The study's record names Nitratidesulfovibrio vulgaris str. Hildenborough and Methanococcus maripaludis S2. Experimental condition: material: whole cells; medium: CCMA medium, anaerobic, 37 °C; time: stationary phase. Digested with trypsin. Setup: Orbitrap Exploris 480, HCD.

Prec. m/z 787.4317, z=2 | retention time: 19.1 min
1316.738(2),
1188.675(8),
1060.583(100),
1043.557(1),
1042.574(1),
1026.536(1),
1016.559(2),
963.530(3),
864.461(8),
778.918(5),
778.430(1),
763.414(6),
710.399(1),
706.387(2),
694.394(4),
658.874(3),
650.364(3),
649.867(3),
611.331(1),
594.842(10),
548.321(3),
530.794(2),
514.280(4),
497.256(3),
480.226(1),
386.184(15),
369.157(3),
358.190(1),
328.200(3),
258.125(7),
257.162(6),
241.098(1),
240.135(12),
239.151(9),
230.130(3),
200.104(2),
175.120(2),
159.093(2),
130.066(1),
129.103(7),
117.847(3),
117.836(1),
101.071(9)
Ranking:
#1 WAQKPVTGGTPYIR, 0.99
Modified residues: none
Calculated monoisotopic mass: 1572.8413 Da
Mass error: +4.8 ppm
Intensity explained: 86%
Backbone bonds with an ion: 10 of 13
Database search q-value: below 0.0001
Protein: Iron-sulfur cluster-binding protein (DVU_3033, Q726S3)
Species: Nitratidesulfovibrio vulgaris
Observed mass: 1572.849 Da
Residues whose order the peaks leave open: G9-T10, P11-I13
Interpreted peaks:
1316.738(2) = y12,
1188.675(8) = y11,
1060.583(100) = y10,
1043.557(1) = y10-NH3,
1042.574(1) = y10-H2O,
1026.536(1) = b10,
1016.559(2) = unassigned,
963.530(3) = y9,
864.461(8) = y8,
778.918(5) = p-NH3(2+),
778.430(1) = p-H2O(2+),
763.414(6) = y7,
710.399(1) = b6,
706.387(2) = y6,
694.394(4) = y13(2+),
658.874(3) = y12(2+),
650.364(3) = y12-NH3(2+),
649.867(3) = y12-H2O(2+),
611.331(1) = b5,
594.842(10) = y11(2+),
548.321(3) = y4,
530.794(2) = y10(2+),
514.280(4) = b4,
497.256(3) = b4-NH3,
480.226(1) = unassigned,
386.184(15) = b3,
369.157(3) = b3-NH3,
358.190(1) = a3,
328.200(3) = AQK internal,
258.125(7) = b2,
257.162(6) = QK internal,
241.098(1) = unassigned,
240.135(12) = unassigned,
239.151(9) = unassigned,
230.130(3) = a2,
200.104(2) = AQ internal,
175.120(2) = y1,
159.093(2) = immonium W,
130.066(1) = unassigned,
129.103(7) = unassigned,
117.847(3) = unassigned,
117.836(1) = unassigned,
101.071(9) = immonium Q